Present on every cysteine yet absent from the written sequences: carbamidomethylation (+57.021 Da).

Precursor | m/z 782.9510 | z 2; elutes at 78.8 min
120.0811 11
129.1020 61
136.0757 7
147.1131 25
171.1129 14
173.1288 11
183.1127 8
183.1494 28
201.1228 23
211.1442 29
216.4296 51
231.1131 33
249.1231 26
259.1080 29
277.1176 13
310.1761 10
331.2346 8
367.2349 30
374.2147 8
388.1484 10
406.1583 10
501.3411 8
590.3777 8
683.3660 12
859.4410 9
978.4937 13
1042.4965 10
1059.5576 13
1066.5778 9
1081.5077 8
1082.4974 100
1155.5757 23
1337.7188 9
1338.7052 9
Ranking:
1. KVASISDLQSILYK: fairly high, 90%
Formula: C71H121N17O22 | Precursor mass error: +0.2 ppm | Backbone bonds with an ion: 4 of 13 | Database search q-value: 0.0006 | Protein: Trypsin-like peptidase domain-containing protein (IGS65_007600, A0AAX1K1I7) | Location: 356-369 | Precursor neutral mass: 1563.887 Da | Order not shown by the fragments: K1-V2, A3-I5, S6-L12
Assigned peaks: 129.1020 y(1)-H2O | 136.0757 immonium Y | 147.1131 y(1) | 211.1442 b(2)-NH3 | 310.1761 y(2) | 683.3660 b(7)-H2O | 1066.5778 y(9) | 1337.7188 y(12)

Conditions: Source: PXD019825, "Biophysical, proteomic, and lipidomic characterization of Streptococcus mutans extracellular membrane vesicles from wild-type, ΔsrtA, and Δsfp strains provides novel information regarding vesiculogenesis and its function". Species: Streptococcus mutans serotype C. Digestion: trypsin. MS instrument: Q Exactive HF.